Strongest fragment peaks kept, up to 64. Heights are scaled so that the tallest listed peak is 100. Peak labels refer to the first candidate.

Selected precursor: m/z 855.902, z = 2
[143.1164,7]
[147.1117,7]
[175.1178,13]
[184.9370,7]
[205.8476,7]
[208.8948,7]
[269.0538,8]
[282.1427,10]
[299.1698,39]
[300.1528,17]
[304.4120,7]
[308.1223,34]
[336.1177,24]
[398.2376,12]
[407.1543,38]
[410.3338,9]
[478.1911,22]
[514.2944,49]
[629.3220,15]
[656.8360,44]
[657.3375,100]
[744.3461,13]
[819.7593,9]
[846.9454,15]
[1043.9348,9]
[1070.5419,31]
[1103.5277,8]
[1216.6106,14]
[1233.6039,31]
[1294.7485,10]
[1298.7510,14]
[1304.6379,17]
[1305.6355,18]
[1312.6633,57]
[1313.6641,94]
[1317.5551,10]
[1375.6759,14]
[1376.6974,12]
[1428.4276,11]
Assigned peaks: y1+ (175.1178), y4+ (514.2944), y5+ (629.3220), y6+ (744.3461), y9+ (1070.5419), y10+ (1233.6039), y11+ (1304.6379), y12+ (1375.6759), b2+ (336.1177), b3+ (407.1543), b4+ (478.1911), a2+ (308.1223), y11+ 13C (1305.6355)
ID: (+57.02)-DYAAYNVLDDPELR
Assignment confidence: low
Lower-ranked matches: D(+57.02)YAAYNVLDDPELR (very low)
The fragments leave the site open.
Measured neutral mass: 1709.789 Da

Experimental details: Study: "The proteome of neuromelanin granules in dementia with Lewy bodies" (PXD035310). The analysed material came from Homo sapiens. Proteins were cut into peptides with trypsin. Instrument: Orbitrap Fusion Lumos (fragmentation by HCD).